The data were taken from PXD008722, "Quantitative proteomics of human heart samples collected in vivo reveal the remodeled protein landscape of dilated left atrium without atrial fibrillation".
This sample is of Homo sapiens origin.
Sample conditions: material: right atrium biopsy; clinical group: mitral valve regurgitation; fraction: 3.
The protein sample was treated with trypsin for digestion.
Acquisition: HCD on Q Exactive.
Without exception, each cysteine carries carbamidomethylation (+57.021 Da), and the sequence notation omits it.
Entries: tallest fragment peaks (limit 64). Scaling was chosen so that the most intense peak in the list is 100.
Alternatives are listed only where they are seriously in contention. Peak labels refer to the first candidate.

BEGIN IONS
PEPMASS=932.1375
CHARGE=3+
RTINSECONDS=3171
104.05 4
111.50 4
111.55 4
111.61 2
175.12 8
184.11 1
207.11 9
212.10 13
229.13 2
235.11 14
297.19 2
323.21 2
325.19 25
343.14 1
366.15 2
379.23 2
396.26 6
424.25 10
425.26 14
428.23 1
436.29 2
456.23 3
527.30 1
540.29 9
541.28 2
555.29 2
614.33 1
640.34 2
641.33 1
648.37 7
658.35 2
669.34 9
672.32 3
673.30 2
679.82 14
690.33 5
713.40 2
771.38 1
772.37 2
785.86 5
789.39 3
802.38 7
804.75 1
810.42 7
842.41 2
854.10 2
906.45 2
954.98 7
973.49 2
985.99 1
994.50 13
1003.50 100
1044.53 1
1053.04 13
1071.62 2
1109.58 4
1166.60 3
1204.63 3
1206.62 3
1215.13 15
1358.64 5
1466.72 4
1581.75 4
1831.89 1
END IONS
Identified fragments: y1 (175.12) | y3 (425.26) | y4 (540.29) | y6 (802.38) | y11 (1358.64) | y11++ (679.82) | y13++ (785.86) | y14++ (842.41) | y15++ (906.45) | y16++ (954.98) | y17++ (1003.50) | y18++ (1053.04) | y19++ (1109.58) | y20++ (1166.60) | y21++ (1215.13) | y21+++ (810.42) | y22+++ (854.10) | b2 (235.11) | b3 (366.15) | b6 (690.33) | b7 (789.39) | y17-H2O++ (994.50) | y18-NH3++ (1044.53) | y21-NH3++ (1206.62) | b6-H2O (672.32) | b6-NH3 (673.30) | b7-H2O (771.38) | b7-NH3 (772.37) | a2 (207.11) | internal PN-CO (184.11) | internal PN (212.10) | internal PPK (323.21) | internal PNL (325.19) | internal MPN (343.14) | internal PNLV (424.25) | internal PPKI (436.29) | internal MPNL (456.23) | internal PPKIPD (648.37) | Imm-M (104.05)
Top hit: SFMPNLVPPKIPDGERVDFDDIHR
P(correct): 0.99
Alternative assignments: n/a
PTMs: none
Theoretical neutral mass: 2793.3908 Da
Explained intensity: 84%
Protein: Troponin T, cardiac muscle (TNNT2, P45379)
Organism: Homo sapiens
Measured neutral mass: 2793.391 Da
Order taken from the database: S1-F2, P12-D13, G14-D18, F19-D20, I22-H23